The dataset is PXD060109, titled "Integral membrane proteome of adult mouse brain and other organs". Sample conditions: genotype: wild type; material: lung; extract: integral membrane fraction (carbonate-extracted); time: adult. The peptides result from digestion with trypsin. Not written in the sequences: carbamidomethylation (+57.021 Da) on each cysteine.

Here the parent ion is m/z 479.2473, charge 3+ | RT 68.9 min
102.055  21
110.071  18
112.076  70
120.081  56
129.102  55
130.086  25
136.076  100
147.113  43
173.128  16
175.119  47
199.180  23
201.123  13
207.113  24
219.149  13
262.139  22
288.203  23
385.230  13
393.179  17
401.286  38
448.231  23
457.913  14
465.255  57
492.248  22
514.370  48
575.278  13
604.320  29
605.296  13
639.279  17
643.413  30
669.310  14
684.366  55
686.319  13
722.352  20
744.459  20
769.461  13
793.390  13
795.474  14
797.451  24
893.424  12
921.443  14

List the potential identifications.
LIRDEGLM(+15.99)VMDK
Estimated confidence: 0.99
Not ruled out: none close

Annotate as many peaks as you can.
imm. E = 102.055; y(1)-H2O = 129.102; y(1)-NH3 = 130.086; y(1) = 147.113; a(2) = 199.180; y(2) = 262.139; y(3) = 393.179; prec-CH4SO(3+) = 457.913; y(4) = 492.248; y(5) = 639.279; b(6) = 684.366; a(7) = 769.461; b(7) = 797.451

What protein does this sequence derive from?
Aspartyl/asparaginyl beta-hydroxylase (Asph, Q8BSY0), residues 579 to 590.

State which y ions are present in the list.
y1, y2, y3, y4 and y5.